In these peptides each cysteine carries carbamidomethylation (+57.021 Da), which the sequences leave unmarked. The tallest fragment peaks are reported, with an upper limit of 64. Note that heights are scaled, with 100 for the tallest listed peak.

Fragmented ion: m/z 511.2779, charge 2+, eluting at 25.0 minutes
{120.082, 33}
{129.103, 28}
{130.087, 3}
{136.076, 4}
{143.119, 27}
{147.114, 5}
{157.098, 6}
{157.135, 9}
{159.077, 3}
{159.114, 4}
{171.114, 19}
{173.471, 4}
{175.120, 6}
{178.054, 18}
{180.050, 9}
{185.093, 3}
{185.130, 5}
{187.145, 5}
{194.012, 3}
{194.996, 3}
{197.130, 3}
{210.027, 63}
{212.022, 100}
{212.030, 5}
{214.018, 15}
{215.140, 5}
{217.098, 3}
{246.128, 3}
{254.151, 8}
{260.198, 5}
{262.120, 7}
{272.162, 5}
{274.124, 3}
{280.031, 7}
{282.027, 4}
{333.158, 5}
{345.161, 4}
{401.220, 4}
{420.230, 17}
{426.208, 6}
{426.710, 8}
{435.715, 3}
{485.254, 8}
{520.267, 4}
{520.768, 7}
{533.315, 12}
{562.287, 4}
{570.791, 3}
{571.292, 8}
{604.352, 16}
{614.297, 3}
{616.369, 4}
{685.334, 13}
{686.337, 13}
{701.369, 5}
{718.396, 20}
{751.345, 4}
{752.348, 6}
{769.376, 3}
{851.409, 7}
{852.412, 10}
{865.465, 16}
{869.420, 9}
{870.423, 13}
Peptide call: GVFNAICIK (confidence 99%)
Molecular formula: C46H76N12O12S
Intensity explained: 26%
Measured neutral mass: 1020.541 Da
Marked peaks:
imm F 120.082
a2 129.103
y1-NH3 130.087
y1 147.114
b2 157.098
y2 260.198
int FNA 333.158
int AIC 345.161
y3 420.230
y4 533.315
y5 604.352
y6-NH3 701.369
y6 718.396
y7 865.465

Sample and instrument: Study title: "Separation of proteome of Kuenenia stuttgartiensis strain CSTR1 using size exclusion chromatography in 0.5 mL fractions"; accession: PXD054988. The specimen is from Candidatus Kuenenia stuttgartensis. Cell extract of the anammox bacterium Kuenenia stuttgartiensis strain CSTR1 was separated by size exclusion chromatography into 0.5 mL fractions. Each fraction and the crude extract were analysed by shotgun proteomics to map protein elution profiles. Experimental condition: run type: fraction series; strain: CSTR1; material: cell extract; extract: size exclusion fraction F18 (0.5 mL); fraction: F18. The digestion used trypsin. Which instrument and fragmentation? Orbitrap Fusion and HCD.